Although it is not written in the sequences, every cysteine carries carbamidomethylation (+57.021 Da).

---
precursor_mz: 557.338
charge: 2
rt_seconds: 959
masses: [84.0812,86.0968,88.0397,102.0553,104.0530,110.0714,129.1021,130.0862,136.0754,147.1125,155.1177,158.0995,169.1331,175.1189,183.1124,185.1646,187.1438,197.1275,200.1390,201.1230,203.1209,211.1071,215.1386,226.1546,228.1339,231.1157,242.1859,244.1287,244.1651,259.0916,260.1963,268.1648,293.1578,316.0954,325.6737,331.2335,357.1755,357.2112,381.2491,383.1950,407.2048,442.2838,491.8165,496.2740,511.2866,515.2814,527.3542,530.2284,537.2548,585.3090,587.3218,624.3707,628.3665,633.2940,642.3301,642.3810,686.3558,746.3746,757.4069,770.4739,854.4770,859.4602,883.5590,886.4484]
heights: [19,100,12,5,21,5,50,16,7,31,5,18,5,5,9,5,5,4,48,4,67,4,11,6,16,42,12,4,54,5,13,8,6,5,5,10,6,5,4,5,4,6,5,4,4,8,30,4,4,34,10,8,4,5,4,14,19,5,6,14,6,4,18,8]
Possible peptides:
  MVIKDPVALK (confidence 0.99)
Modified residues: none; Chemical formula: C51H92N12O13S; Monoisotopic mass: 1112.6628 Da; Intensity explained: 61%; Bond coverage: 8 of 9; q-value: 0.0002; Order not shown by the fragments: P6-V7
Peaks accounted for: 84.08 (immonium K-NH3), 86.10 (immonium L/I), 88.04 (immonium D), 104.05 (immonium M), 129.10 (y1-H2O), 130.09 (y1-NH3), 147.11 (y1), 169.13 (internal PV-CO), 197.13 (internal PV), 203.12 (a2), 231.12 (b2), 242.19 (y2-H2O), 244.13 (internal KD), 260.20 (y2), 268.16 (internal PVA), 331.23 (y3), 357.21 (internal IKD), 381.25 (internal PVAL), 383.20 (internal DPVA), 442.28 (y8^2), 491.82 (y9^2), 527.35 (y5), 587.32 (b5), 624.37 (y6-H2O), 642.38 (y6), 770.47 (y7), 854.48 (b8), 883.56 (y8)

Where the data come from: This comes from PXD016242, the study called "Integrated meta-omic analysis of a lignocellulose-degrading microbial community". Cleaved with trypsin. Instrument: Q Exactive; fragmentation: HCD.